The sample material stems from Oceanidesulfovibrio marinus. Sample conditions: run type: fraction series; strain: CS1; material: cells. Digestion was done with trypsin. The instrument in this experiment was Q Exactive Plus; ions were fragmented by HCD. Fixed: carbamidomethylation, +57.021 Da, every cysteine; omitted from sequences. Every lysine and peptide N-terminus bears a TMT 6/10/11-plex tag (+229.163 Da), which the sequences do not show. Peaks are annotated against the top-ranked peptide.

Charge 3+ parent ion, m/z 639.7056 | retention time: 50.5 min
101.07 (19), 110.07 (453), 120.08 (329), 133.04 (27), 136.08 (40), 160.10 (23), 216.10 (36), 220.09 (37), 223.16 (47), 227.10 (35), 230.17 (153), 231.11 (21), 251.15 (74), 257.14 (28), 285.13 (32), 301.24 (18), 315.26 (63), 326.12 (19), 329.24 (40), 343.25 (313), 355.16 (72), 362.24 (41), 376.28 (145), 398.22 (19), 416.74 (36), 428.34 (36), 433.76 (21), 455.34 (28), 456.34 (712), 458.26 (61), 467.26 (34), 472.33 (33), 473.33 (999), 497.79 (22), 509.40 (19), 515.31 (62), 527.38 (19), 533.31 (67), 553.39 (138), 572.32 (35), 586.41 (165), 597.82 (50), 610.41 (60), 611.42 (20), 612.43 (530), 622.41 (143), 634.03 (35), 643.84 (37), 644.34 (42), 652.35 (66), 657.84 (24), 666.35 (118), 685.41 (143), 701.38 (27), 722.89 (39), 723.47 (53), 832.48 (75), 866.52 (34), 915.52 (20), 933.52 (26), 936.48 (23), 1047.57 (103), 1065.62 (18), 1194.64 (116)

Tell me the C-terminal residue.
That is lysine (K).

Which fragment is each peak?
- y(1) +K, 376.28
- y(2) +P, 473.33
- y(3) +L, 586.41
- y(4) +H, 723.47
- y(4)^2+, 362.24
- b(1) +V, 329.24
- b(3) +AD, 515.31
- b(4) +G, 572.32
- b(5) +L, 685.41
- b(6) +F, 832.48
- b(7) +T, 933.52
- b(8) +N, 1047.57
- b(9) +F, 1194.64
- b(10)^2+ +H, 666.35
- b(11)^2+ +L, 722.89
- b(7)-18, 915.52
- b(10)-17^2+, 657.84
- a(1), 301.24
- p-17^3+, 634.03
- TN internal, 216.10
- HL-28 internal, 223.16
- HL internal, 251.15
- FH-28 internal, 257.14
- FH internal, 285.13
- FHL internal, 398.22
- imm(H), 110.07
- imm(F), 120.08
- cleaved tag, 230.17

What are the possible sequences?
VADGLFTNFHLPK (near certain, 99%)

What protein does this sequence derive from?
S-adenosylmethionine:tRNA ribosyltransferase-isomerase (queA, A0A6P1ZJU4), residues 306 to 318.